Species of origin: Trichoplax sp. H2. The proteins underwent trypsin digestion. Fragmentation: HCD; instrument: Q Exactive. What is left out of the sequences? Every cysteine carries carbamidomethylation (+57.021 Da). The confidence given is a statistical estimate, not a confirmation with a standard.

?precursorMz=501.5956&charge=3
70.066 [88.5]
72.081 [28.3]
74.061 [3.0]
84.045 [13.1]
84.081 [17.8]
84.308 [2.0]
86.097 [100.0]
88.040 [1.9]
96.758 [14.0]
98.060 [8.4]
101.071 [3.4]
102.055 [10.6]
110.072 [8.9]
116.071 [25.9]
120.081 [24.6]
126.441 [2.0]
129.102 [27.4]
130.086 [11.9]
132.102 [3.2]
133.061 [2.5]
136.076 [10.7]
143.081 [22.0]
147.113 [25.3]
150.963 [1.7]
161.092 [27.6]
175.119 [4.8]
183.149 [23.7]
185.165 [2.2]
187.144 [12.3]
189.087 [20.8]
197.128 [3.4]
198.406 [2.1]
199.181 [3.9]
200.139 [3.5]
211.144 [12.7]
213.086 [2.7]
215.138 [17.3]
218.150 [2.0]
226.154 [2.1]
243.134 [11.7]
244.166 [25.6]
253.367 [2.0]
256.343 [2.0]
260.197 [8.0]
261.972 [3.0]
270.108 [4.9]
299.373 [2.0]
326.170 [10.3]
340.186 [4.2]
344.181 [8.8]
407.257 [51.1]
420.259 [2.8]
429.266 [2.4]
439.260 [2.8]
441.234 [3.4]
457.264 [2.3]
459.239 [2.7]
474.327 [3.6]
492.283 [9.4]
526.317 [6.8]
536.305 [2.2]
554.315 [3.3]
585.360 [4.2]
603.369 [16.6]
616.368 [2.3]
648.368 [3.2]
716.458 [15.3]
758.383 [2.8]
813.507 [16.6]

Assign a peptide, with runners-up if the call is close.
IETIEPGDGVTFPK
Probability correct: 99%

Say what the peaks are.
- 86.097: imm L/I
- 70.066: imm P
- 72.081: imm V
- 129.102: y1-H2O+
- 244.166: y2+
- 147.113: y1+
- 120.081: imm F
- 84.081: imm K-NH3
- 215.138: a2+
- 84.045: imm E-H2O
- 130.086: y1-NH3+
- 243.134: b2+
- 102.055: imm E
- 326.170: b3-H2O+
- 492.283: y4+
- 344.181: b3+
- 270.108: internal PGD
- 340.186: internal IEP
- 441.234: internal TIEP
- 648.368: y6+
- 74.061: y1++
- 439.260: b4-H2O+
- 459.239: y9++
- 457.264: b4+
- 226.154: y2-H2O+
- 88.040: imm D

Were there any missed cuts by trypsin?
It has none.